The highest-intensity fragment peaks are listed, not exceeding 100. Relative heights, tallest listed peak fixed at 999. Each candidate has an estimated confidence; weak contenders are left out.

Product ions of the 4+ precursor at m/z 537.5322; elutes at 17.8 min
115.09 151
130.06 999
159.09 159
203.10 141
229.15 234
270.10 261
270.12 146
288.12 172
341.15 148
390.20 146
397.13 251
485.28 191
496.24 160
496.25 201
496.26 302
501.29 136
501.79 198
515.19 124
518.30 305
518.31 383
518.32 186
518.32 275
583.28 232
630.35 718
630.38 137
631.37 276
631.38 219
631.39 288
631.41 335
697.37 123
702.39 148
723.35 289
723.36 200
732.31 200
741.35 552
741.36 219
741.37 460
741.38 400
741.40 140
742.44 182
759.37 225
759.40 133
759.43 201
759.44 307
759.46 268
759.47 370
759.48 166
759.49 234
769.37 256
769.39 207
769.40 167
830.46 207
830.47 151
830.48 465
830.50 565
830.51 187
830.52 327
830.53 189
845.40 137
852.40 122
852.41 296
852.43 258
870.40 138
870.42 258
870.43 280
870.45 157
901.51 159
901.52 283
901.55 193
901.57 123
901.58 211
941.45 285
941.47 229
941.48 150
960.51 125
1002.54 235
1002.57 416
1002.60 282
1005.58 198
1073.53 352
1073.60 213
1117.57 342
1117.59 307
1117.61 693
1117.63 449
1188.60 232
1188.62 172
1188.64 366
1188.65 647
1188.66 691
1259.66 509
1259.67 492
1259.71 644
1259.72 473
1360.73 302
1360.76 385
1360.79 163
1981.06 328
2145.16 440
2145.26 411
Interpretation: EDLRSWTAADTAAQISKRK
Confidence in the match: very likely
Molecular formula: C91H151N29O31
Theoretical neutral mass: 2146.1131 Da
Mass error: -6.2 ppm
Organism: Homo sapiens
Labelled peaks:
- imm. W, 159.09
- b_4-18, 496.25
- y_9(2+), 501.79
- y_4, 518.32
- b_5-18, 583.28
- y_12(2+), 630.35
- y_5, 631.41
- y_6-17, 742.44
- y_6, 759.48
- b_6-18, 769.37
- y_7, 830.52
- b_7-18, 870.42
- y_8, 901.55
- b_8-18, 941.45
- y_9, 1002.60
- y_10, 1117.63
- y_11, 1188.66
- y_12, 1259.71
- y_13, 1360.76

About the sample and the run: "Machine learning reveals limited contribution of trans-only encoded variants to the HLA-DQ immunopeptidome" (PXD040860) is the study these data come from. The origin of the sample is Homo sapiens. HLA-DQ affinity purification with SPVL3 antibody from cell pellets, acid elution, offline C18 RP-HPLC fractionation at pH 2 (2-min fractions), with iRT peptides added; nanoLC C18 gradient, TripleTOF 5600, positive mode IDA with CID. Sample conditions: run type: fraction series; strain: IHW09075; material: HLA-homozygous B lymphoblastoid cells; medium: RPMI with 15% fetal bovine serum and sodium pyruvate; extract: HLA-DQ-bound peptides (SPVL3 antibody affinity eluate); fraction: RP-HPLC fraction 20. Proteolytic digestion was not part of the sample preparation. Spectra from TripleTOF 5600.